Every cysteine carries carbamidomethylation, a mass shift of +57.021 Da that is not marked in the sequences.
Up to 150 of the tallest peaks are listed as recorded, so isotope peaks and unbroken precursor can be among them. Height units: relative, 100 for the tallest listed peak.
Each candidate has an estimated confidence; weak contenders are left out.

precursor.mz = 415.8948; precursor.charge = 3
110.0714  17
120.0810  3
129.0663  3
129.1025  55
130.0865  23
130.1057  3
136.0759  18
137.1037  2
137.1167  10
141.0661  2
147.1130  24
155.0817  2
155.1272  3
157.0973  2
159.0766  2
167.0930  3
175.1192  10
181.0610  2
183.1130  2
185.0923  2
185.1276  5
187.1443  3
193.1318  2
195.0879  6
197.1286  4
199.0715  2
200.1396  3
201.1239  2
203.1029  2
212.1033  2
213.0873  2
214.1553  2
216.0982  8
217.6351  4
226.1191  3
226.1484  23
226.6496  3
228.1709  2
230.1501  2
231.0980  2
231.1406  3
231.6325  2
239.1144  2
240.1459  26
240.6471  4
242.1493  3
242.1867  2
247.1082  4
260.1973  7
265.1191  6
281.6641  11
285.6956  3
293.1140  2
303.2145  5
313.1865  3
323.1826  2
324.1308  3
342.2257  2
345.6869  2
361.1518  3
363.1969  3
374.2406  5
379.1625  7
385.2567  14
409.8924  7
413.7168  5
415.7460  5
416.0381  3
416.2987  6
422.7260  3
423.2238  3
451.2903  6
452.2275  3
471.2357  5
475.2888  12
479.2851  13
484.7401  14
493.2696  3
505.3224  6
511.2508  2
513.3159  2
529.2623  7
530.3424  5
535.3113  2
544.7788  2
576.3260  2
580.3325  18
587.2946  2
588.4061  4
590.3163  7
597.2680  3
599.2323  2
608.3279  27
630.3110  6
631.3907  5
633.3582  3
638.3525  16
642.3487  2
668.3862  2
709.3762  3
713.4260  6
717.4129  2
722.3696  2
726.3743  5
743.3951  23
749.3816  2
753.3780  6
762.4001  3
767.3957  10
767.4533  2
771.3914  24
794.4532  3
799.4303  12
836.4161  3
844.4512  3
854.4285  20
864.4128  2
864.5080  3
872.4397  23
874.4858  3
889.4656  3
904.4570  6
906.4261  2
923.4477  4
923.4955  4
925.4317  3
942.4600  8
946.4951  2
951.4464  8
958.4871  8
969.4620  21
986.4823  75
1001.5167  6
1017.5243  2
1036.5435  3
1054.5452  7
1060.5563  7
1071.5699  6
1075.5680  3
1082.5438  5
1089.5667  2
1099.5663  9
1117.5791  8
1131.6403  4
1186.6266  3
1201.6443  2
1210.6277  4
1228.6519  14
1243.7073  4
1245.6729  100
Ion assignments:
mz,ion
147.1130,y1 +K
260.1973,y2 +I
374.2406,y3 +N
475.2888,y4 +T
638.3525,y5 +Y
767.3957,y6 +E
904.4570,y7 +H
1089.5667,y9 +KG
342.2257,b3 +RKG
479.2851,b4 +H
240.1459,b4 2+
608.3279,b5 +E
771.3914,b6 +Y
872.4397,b7 +T
986.4823,b8 +N
1099.5663,b9 +I
129.1025,y1-H2O
130.0865,y1-NH3
242.1867,y2-H2O
749.3816,y6-H2O
1071.5699,y9-H2O
231.1406,b4-H2O 2+
231.6325,b4-NH3 2+
590.3163,b5-H2O
753.3780,b6-H2O
854.4285,b7-H2O
969.4620,b8-NH3
484.7401,b8-H2O 2+
1082.5438,b9-NH3
451.2903,a4
580.3325,a5
743.3951,a6
958.4871,a8
409.8924,p-H2O 3+
1245.6729,p
167.0930,GH-CO internal
195.0879,GH internal
216.0982,TN internal
247.1082,YT-H2O internal
265.1191,YT internal
293.1140,EY internal
323.1826,KGH internal
324.1308,GHE internal
361.1518,YTN-H2O internal
379.1625,YTN internal
452.2275,KGHE internal
110.0714,immonium H
136.0759,immonium Y
130.1057,y1-H2O 13C
240.6471,b4 2+ 13C
Sequence: RKGHEYTNIK (secure, 99%)
Formula: C54H88N18O16 | Precursor mass error: +0.0 ppm | Cleavages seen: 8 of 9 | Taxon: Homo sapiens | Measured neutral mass: 1244.663 Da

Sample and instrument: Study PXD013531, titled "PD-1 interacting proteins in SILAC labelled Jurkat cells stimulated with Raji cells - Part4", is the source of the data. The material is from Homo sapiens. The study identifies proteins that interact with PD-1 in Jurkat T cells expressing Twin-Strep-tagged PD-1 after contact with SILAC heavy-labelled Raji B cells, expressing or lacking PD-L1, that present the superantigen SEE. Cells were analysed before stimulation and after 2 min of stimulation, in three independent replicates. Sample details: strain: Jurkat T cells with heavy-labelled Raji B cells; material: PD-1-OST affinity-purified complexes from cell lysate; extract: Strep-Tactin affinity purification. The proteins underwent trypsin digestion. Measurements were performed with Orbitrap Fusion Lumos as the instrument. Fragment peaks have been charge-reduced to 1+ wherever their charge could be determined.